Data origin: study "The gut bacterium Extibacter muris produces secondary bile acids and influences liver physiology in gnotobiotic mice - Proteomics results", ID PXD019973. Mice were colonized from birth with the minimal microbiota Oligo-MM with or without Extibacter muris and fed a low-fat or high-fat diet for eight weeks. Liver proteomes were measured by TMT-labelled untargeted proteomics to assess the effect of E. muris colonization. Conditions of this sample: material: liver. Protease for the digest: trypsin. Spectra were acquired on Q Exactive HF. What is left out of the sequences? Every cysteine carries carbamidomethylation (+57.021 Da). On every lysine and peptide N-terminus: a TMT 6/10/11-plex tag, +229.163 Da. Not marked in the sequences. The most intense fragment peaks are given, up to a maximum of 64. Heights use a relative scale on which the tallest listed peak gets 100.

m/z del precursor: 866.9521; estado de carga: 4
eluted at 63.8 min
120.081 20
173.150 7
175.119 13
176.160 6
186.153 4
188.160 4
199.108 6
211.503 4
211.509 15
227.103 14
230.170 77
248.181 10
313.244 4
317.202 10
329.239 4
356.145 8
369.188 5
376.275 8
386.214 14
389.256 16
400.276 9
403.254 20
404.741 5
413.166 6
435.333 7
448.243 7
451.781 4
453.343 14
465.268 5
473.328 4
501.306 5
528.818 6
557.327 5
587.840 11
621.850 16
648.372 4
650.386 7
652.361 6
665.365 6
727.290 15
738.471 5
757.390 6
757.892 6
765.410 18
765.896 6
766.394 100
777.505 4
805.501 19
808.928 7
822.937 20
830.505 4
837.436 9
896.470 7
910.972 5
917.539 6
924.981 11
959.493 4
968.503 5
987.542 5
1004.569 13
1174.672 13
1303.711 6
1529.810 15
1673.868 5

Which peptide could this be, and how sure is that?
SMKPPGGESSDLFGSPEEGISSSKPNR
Confidence in the match: firm
Other candidates: n/a

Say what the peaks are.
175.119 y1, 386.214 y3, 830.505 y5, 917.539 y6, 1004.569 y7, 1174.672 y9, 587.840 y9++, 1303.711 y10, 652.361 y10++, 1529.810 y12, 765.410 y12++, 808.928 y13++, 1673.868 y14, 837.436 y14++, 910.972 y15++, 317.202 b1, 448.243 b2, 805.501 b3, 403.254 b3++, 451.781 b4++, 528.818 b6++, 557.327 b7++, 621.850 b8++, 665.365 b9++, 766.394 b11++, 822.937 b12++, 896.470 b13++, 924.981 b14++, 968.503 b15++, 369.188 y3-NH3, 987.542 y7-NH3, 757.390 b11-H2O++, 959.493 b15-H2O++, 777.505 a3, 199.108 int. PE-CO, 227.103 int. PE, 356.145 int. PEE, 413.166 int. PEEG, 120.081 immonium F, 230.170 intact tag, 757.892 b11-H2O++ M+1

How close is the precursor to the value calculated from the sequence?
Error -2.0 ppm vs. calculated m/z 866.9538.

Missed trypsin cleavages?
No site was missed.

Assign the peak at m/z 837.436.
The signal at m/z 837.436 corresponds to y14++, namely the last 14 residues (GSPEEGISSSKPNR), charge 2+.